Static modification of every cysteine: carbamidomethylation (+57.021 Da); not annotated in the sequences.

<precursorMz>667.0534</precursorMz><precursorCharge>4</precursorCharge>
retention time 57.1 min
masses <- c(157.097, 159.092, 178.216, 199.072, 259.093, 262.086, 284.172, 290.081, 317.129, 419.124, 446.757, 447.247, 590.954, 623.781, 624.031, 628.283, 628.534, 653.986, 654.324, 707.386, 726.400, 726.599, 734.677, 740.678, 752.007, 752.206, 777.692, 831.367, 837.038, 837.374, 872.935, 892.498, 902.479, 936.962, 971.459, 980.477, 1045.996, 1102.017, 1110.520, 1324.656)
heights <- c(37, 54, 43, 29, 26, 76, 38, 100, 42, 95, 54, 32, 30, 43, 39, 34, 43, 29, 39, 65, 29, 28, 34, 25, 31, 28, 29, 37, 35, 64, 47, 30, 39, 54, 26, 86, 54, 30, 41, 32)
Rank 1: GVCEEMSGAYEKTDTDGKFLYHK [99%]
Mods: only the fixed ones
Elemental formula: C115H173N29O40S2
Theoretical neutral mass: 2664.1836 Da
Error: +0.3 ppm
Share of listed intensity explained: 64%
Cleavages seen: 11 of 22
Residues the ladder does not order: G1-V2, G8-A9, Y10-K12, T13-D16, G17-K18, F19-Y21, H22-K23
Marked peaks: 157.097 is b2; 259.093 is EE internal; 262.086 is CE-28 internal; 284.172 is y2; 290.081 is CE internal; 317.129 is b3; 419.124 is CEE internal; 446.757 is y7^2; 653.986 is y17^3; 654.324 is y11-17^2; 707.386 is y5; 740.678 is y19^3; 837.038 is y21^3; 837.374 is y21^3 13C; 872.935 is y14^2; 892.498 is y7; 936.962 is y16^2; 980.477 is y17^2; 1045.996 is y18^2; 1102.017 is y19-17^2; 1110.520 is y19^2; 1324.656 is y11

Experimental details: Biological source: Macaca mulatta. Experimental condition: material: depleted plasma; health: cortical injury of primary motor cortex; time: 14 days after injury (before second infusion). The protease used was trypsin. Instrument: Orbitrap Fusion Lumos; fragmentation: HCD.